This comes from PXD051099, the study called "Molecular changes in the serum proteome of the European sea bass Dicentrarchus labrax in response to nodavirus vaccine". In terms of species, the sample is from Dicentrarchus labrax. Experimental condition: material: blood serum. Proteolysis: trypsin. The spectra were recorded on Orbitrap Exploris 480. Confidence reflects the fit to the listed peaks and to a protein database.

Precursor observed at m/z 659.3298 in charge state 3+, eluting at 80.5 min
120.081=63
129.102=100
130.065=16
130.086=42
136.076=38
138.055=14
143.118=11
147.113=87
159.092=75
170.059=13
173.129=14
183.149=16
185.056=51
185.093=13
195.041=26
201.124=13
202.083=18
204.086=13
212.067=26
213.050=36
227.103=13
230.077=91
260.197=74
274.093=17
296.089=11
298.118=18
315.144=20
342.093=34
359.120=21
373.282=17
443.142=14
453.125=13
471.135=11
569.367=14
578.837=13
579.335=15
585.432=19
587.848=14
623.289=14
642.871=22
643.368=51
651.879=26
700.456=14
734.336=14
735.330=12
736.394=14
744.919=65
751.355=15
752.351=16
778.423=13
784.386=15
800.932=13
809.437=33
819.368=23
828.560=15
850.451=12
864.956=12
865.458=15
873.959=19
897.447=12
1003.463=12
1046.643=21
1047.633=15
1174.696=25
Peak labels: y1 (147.113), y2 (260.197), y3 (373.282), y5 (585.432), y6 (700.456), y7 (828.560), y9 (1046.643), y10 (1174.696), y10++ (587.848), y11++ (651.879), y12++ (744.919), y13++ (809.437), y14++ (873.959), b2 (230.077), b3 (359.120), y1-H2O (129.102), y1-NH3 (130.086), y10-H2O++ (578.837), y10-NH3++ (579.335), y11-H2O++ (642.871), y11-NH3++ (643.368), y12-NH3++ (736.394), y13-NH3++ (800.932), y14-H2O++ (864.956), y14-NH3++ (865.458), b2-H2O (212.067), b2-NH3 (213.050), b3-NH3 (342.093), b4-NH3 (471.135), a2 (202.083), internal WQ (315.144), imm W (159.092)
Ranking:
1. DNEEWQQSMKDVLIIK [99%]
Mods: none; Calculated mass: 1974.9721 Da; Precursor mass error: -2.3 ppm; Matched intensity: 65%; Bonds covered: 12 of 15; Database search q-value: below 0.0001; Protein: Ig-like domain-containing protein (A0A8C4HRT4); Position in protein: 159-174; Observed mass: 1974.968 Da; Residues the ladder does not order: D1-N2, S8-M9, V12-L13